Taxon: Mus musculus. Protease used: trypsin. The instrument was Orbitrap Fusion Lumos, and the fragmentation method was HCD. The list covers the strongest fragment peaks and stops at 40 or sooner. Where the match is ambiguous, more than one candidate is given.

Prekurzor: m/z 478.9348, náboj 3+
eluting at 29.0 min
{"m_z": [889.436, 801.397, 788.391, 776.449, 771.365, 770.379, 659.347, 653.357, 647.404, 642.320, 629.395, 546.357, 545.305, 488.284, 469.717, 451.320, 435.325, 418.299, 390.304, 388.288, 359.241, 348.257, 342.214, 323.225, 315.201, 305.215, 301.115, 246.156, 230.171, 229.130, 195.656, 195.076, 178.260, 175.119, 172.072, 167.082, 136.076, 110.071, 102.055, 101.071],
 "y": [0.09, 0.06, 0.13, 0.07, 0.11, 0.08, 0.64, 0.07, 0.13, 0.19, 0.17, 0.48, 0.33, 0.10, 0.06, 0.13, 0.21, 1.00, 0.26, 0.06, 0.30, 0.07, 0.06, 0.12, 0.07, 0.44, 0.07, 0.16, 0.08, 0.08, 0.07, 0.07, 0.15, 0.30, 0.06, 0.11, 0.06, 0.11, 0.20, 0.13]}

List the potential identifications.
{"(+304.21)-LQTENGELAR": 0.99}

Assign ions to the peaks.
y(1) 175.12
y(2) 246.16
y(3) 359.24
y(4) 488.28
y(5) 545.31
y(6) 659.35
y(7) 788.39
y(8) 889.44
b(1) 418.30
b(2) 546.36
b(3) 647.40
b(4) 776.45
y(2)-NH3 229.13
y(3)-NH3 342.21
y(6)-NH3 642.32
y(7)-H2O 770.38
y(7)-NH3 771.37
b(3)-H2O 629.40
a(1) 390.30
internal NG 172.07
internal ENG 301.12
imm Q 101.07
imm E 102.06
tag ion 305.22

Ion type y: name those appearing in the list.
y1, y2, y3, y4, y5, y6, y7 and y8.

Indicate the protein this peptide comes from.
Myosin-6 (Myh6, Q02566), residues 1282 to 1291.

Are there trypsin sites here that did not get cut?
The peptide contains none.

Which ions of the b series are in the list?
b1, b2, b3 and b4.